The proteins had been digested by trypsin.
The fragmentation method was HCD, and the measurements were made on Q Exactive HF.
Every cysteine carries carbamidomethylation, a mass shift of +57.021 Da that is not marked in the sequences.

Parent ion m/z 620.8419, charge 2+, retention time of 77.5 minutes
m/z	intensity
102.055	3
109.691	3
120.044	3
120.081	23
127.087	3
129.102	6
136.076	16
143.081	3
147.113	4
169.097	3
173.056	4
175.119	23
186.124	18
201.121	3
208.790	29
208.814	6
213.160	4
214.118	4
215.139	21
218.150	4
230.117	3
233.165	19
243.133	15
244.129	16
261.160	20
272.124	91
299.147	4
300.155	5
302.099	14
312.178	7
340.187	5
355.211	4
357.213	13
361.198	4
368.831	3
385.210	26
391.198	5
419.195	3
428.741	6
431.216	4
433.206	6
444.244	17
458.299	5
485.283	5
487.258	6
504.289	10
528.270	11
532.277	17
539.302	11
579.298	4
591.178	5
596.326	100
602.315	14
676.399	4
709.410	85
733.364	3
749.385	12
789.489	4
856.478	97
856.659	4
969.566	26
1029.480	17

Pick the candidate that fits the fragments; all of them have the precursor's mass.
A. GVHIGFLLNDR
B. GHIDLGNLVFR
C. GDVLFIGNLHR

Answer: C
Matched b and y ions by option: 1 for A, 1 for B and 14 for C.

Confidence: high, 99%
Assigned peaks:
120.081 → imm F
173.056 → b2
175.119 → y1
213.160 → int(VL)
233.165 → int(LF-CO)
244.129 → a3
261.160 → int(LF)
272.124 → b3
312.178 → y2
355.211 → y6++
357.213 → a4
385.210 → b4
428.741 → y7++
485.283 → y8++
532.277 → b5
539.302 → y4
579.298 → y5-NH3
596.326 → y5
709.410 → y6
856.478 → y7
969.566 → y8